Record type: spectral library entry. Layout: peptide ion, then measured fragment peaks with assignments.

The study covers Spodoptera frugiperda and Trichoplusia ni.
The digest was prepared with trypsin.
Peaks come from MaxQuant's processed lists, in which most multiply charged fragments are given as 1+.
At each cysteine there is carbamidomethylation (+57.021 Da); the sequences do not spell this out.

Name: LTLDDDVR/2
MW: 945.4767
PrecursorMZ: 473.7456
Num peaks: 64
110.072 28
120.081 95
125.108 67
129.102 102
130.086 68
136.076 54
142.123 225
147.113 135
152.107 129
158.092 39 y1-17
159.092 36
159.113 158
165.102 23
169.097 23
169.134 71
175.119 253 y1
183.113 32
183.149 95
187.108 152
187.144 502 a2
197.128 173 b2-18
199.071 30
199.108 31
201.123 39 internal LD-28
207.113 26
211.143 30
215.139 698 b2
217.082 82
225.123 22
227.103 31
229.118 37 internal LD
240.134 35
243.134 322
257.161 48 y2-17
258.145 126
274.187 999 y2
276.156 114
288.203 240
298.140 109
316.150 77
330.166 79 internal TLD
346.088 43 internal DDD
375.206 23
389.214 72 y3
389.241 69
427.183 38
429.235 31
445.202 20
459.209 36
504.241 172 y4
517.239 22
518.291 25
548.282 89
605.314 196
619.268 301 y5
645.335 192
704.382 320
710.344 21
732.352 427 y6
735.345 104
815.404 77
833.407 352 y7
843.384 46
848.429 32
How sure: secure

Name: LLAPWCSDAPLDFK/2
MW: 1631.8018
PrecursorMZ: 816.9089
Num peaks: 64
110.072 300
120.081 880 imm. F
125.071 310
129.102 719 y1-18
130.086 287 y1-17
133.043 96 imm. C(cam)
136.076 709
141.102 227 internal AP-28
147.113 611 y1
159.091 347 imm. W
167.082 113
169.097 199 internal AP
171.113 112
173.129 111
174.055 94
175.119 288
183.055 105
183.113 125
183.149 155 internal PL-28
185.092 92
187.144 399
197.129 106
199.108 93
199.180 999 a2
201.123 386 internal LD-28
211.144 127 internal PL
212.103 118
215.138 163
227.103 155
227.175 986 b2
228.134 95
229.117 218 internal LD
233.128 122
242.150 92
244.166 277
256.144 693 internal PW-28
261.124 147
270.109 105
284.140 663 internal PW
288.203 466
294.181 838 y2
298.213 105 b3
326.172 404 internal PLD
343.198 105
409.208 198 y3
434.133 131 internal CSDA
444.170 242 internal PWC
549.306 182
614.327 243
619.346 791 y5
646.227 128 internal PWCSD
690.384 462 y6
717.260 125
759.303 116
762.413 144
780.422 102
805.407 168 y7
892.440 510 y8
992.502 193
1035.463 123
1042.433 197
1052.473 763 y9
1238.545 320 y10
1335.599 609 y11
How sure: secure

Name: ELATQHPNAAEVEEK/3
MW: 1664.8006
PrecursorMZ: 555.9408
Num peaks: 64
110.072 866 imm. H
115.087 115
120.081 258
129.066 344
129.102 553 y1-18
130.086 447 y1-17
136.076 159
141.066 123
145.097 122 internal AT-28
147.113 677 y1
155.082 233 internal AT-18
173.092 283 internal AT
175.119 157
197.129 877
199.071 92
212.103 149 internal PN
215.139 904 a2
220.119 99
221.104 182
225.123 187 b2-18
226.118 225
240.134 120
243.132 95 b2
248.114 118
249.098 246
258.145 409 y2-18
272.070 129
276.155 347 y2
283.140 216 internal PNA
303.145 92
349.161 102 internal HPN
354.178 210 internal PNAA
367.172 195 internal TQH
373.208 308
387.187 248 y3-18
410.213 122
438.209 147 internal ATQH
444.246 130
475.264 102
483.221 189 internal PNAAE
504.268 235 y4
546.301 218
582.288 111 internal PNAAEV
633.307 168 y5
675.341 175
679.377 130
685.390 96
704.345 135 y6
713.434 116
720.343 96
766.409 120
775.382 135 y7
809.385 107
822.411 208
889.425 134 y8
893.476 103
910.501 390
920.421 133
986.479 999 y9
1032.596 745
1105.525 182 y10-18
1123.538 255 y10
1233.576 134 y11-18
1423.677 136 y13
How sure: secure

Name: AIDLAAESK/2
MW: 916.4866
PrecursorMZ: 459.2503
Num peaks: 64
110.072 98
112.087 15
114.092 12
115.087 30 internal AA-28
116.071 13
120.081 74
129.102 144 y1-18
130.086 66 y1-17
134.097 12
136.076 35
143.082 45 internal AA
147.113 122 y1
157.134 999 a2
158.092 31
159.077 28
159.113 14
169.133 14
171.113 12
173.129 18
175.087 17
175.119 88
183.113 12
183.149 12
185.129 217 b2
187.072 13
187.108 24
187.144 48
197.128 23
201.087 35 internal AE
201.123 104 internal ID-28
204.134 26
211.155 14
215.139 118
216.134 47 y2-18
217.081 16 internal ES
229.118 149 internal ID
232.140 44
234.145 251 y2
243.134 30
256.163 27
258.145 29
272.124 37 internal AAE
275.171 42
288.119 25 internal AES
300.155 313 b3
345.176 109 y3-18
359.156 13 internal AAES
363.187 74 y3
371.193 91 internal DLAA
377.203 46
416.214 14 y4-18
434.224 127 y4
472.236 18
487.251 12 y5-18
490.287 25
500.234 33
505.262 163 y5
551.272 14
618.345 101 y6
660.385 24
676.389 47
715.359 38 y7-18
733.372 294 y7
805.432 17
How sure: secure

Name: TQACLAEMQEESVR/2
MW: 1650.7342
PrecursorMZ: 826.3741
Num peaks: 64
110.071 103
119.082 506
133.043 77 imm. C(cam)
158.092 48 y1-17
175.119 363 y1
195.076 248
200.103 37 internal QA
202.119 60 a2
212.103 92 b2-18
213.087 63 b2-17
215.049 33
230.113 999 b2
232.075 170 internal AC
246.127 84 internal CL-28
254.149 83
274.123 58 internal CL
274.187 47 y2
283.140 76 b3-18
284.122 42 b3-17
301.150 387 b3
318.177 84
343.106 105
345.158 136 internal ACL
359.239 33
360.133 35 internal QAC
361.219 189 y3
370.173 90
393.151 184
421.146 150
428.194 39
433.186 37 a4
446.271 97
456.190 34
461.180 77 b4
490.262 142 y4
536.173 153
575.317 51
619.305 111 y5
650.214 90
676.363 129
730.338 42 y6-17
737.244 39
747.363 175 y6
789.446 109
837.453 42
865.307 48
878.402 419 y7
901.456 61
917.506 61
989.431 76 y8-18
1004.537 111
1007.444 487 y8
1078.482 844 y9
1118.578 130
1191.567 421 y10
1216.576 34
1233.605 130
1351.597 380 y11
1404.617 33 y12-18
1422.633 608 y12
1427.687 37
1617.710 51
1635.722 175
1653.740 197
How sure: secure